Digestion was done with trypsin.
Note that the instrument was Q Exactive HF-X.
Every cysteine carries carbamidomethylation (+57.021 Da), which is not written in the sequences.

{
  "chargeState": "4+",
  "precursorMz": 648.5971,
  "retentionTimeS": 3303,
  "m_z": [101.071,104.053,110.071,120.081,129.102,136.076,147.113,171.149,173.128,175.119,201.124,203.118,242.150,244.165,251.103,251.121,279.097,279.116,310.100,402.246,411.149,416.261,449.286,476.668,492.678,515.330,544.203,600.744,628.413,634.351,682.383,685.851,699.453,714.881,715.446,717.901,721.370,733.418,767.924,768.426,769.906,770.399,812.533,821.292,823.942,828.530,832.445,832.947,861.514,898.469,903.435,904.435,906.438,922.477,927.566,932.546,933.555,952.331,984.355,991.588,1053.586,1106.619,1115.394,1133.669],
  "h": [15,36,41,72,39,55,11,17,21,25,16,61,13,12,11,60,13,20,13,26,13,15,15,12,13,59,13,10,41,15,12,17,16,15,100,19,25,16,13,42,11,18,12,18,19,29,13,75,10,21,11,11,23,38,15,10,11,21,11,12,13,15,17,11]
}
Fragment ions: [(101.07, "imm. Q"), (110.07, "imm. H"), (120.08, "imm. F"), (136.08, "imm. Y"), (171.15, "a2"), (175.12, "y1"), (416.26, "y3"), (449.29, "b4"), (515.33, "y4"), (628.41, "y5"), (699.45, "y6"), (714.88, "y12++"), (769.91, "y13-H2O++"), (770.40, "y13-NH3++"), (812.53, "y7"), (922.48, "b8"), (927.57, "y8")]
Proposed peptide: VVLHPDFNIQSYNHDIALVQLR
Match probability: 90%
Mods: none
Elemental formula: C118H183N33O33
Theoretical neutral mass: 2590.3656 Da
Precursor mass error: -2.4 ppm
Matched intensity: 32%
Backbone bonds with an ion: 10 of 21
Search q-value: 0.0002
Observed mass: 2590.359 Da
Residues the ladder does not order: V1-H4, P5-N8, I9-Q10, S11-H14, Q20-L21